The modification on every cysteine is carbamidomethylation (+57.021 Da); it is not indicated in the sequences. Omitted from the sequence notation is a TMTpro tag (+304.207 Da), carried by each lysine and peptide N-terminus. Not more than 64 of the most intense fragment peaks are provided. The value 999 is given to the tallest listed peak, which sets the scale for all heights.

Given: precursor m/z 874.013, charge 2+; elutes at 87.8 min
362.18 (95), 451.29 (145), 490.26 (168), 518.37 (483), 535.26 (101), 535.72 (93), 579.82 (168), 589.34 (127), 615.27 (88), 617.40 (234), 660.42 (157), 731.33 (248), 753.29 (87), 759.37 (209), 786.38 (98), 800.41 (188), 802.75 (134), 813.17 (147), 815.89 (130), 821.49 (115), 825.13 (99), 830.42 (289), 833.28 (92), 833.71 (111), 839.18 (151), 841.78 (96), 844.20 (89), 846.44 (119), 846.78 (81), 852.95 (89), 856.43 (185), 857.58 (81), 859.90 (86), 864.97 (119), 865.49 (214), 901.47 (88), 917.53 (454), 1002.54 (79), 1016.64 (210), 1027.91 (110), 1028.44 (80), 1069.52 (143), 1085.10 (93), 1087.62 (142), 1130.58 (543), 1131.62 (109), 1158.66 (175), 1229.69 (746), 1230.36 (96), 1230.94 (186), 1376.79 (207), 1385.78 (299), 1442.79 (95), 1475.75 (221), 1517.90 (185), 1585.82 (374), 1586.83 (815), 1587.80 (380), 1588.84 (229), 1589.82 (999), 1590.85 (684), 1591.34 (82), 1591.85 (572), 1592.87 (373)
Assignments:
* 362.18 = b1+
* 490.26 = a3+
* 518.37 = y4+ or b3+
* 589.34 = y5+
* 617.40 = b4+
* 660.42 = y6+
* 731.33 = b5+
* 759.37 = y7+
* 830.42 = b6+
* 846.44 = y8+
* 864.97 = prec-H2O++
* 901.47 = b7+
* 917.53 = y9+
* 1016.64 = y10+
* 1087.62 = b9+
* 1130.58 = y11+
* 1131.62 = y11+ M+1
* 1158.66 = b10+
* 1229.69 = y12+
* 1376.79 = b12+
* 1385.78 = y14+
* 1475.75 = b13+
Likeliest peptide: GGVVNVASVAAFVPR, 99%
Modified residues: only the fixed ones | Calculated mass: 1746.0113 Da | Backbone bonds with an ion: 11 of 14 | Order taken from the database: G2-V3, A11-F12, P14-R15

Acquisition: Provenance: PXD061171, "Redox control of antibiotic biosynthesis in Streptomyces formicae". The biological material was derived from Streptomyces formicae. The study examines how the formicamycin biosynthetic gene cluster in Streptomyces formicae is regulated by its pathway-specific regulators, including the redox-sensitive MarR-family repressor ForJ. Whole-cell proteomics compared wild type with a forJ deletion mutant grown on solid medium, using TMT16plex multiplexing with high-pH reversed-phase fractionation. The sample: material: whole-cell biomass; medium: SFM agar; time: 5 days growth. Peptides were generated by digestion with trypsin. Setup: Orbitrap Eclipse, CID. Fragments were measured at unit resolution, so match them within 0.5 m/z.